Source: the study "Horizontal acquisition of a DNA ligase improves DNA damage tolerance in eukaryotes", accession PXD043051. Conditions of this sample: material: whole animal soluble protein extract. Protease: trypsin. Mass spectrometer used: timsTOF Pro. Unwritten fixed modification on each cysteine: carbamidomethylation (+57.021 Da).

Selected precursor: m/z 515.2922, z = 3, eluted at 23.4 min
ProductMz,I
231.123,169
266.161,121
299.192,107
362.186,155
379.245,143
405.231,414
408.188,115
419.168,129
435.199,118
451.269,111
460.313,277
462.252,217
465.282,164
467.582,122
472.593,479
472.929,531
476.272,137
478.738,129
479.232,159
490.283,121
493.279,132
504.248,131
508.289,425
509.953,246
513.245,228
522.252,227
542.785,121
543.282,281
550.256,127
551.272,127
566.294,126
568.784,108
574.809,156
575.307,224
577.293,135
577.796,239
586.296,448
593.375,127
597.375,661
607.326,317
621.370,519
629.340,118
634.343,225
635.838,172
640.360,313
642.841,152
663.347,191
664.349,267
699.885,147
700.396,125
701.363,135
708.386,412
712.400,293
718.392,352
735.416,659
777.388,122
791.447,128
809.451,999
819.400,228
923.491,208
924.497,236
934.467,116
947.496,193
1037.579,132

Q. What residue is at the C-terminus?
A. Lysine, K.

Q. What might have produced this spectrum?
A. KHLEINPDHSIIK
Reliability: almost certain, 99%

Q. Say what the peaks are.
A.
ion	m/z
b2+	266.161
y5++	299.192
b3+	379.245
y7++	405.231
int HSII	451.269
y4+	460.313
y8++	462.252
y12+++	472.593
y12+++ M+1	472.929
b4-H2O+	490.283
int HLEI	493.279
b4+	508.289
b9++	542.785
y10-NH3++	574.809
b10-H2O++	577.293
b10++	586.296
a5+	593.375
y5+	597.375
b5+	621.370
b11++	642.841
int PDHSII	663.347
y12++	708.386
y6+	712.400
b6-NH3+	718.392
b6+	735.416
y7-H2O+	791.447
y7+	809.451
y8+	923.491
y8+ M+1	924.497
b8+	947.496